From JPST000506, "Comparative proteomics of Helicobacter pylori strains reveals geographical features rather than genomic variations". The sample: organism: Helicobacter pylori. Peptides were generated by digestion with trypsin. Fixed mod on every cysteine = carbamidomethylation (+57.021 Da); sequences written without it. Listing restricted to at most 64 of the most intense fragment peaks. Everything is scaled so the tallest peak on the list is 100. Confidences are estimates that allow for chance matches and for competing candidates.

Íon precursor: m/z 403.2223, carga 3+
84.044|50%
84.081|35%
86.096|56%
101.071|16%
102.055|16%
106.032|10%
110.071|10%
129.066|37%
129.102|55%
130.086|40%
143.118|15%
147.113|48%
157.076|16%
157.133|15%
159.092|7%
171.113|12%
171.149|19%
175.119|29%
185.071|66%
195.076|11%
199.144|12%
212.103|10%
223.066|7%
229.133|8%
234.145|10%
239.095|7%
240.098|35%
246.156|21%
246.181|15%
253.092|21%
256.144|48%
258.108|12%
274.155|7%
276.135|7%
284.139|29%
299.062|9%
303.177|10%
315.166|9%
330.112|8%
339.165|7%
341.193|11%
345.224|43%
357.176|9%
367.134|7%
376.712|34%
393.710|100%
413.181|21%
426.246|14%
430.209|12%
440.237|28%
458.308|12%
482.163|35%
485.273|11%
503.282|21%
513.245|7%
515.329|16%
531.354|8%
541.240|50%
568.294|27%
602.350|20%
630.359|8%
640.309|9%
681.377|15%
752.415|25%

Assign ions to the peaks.
ion	m/z
y_1	175.119
y_2	303.177
y_3	440.237
y_4	568.294
y_5	681.377
y_5^2	341.193
y_6	752.415
y_6^2	376.712
y_7^2	426.246
b_2	258.108
b_3	357.176
y_4-NH3^2	276.135
b_2-H2O	240.098
b_3-H2O	339.165
a_1	102.055
immonium E-H2O	84.044
immonium L/I	86.096
immonium Q	101.071
immonium H	110.071

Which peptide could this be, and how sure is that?
1) EQVVALQHQR	0.99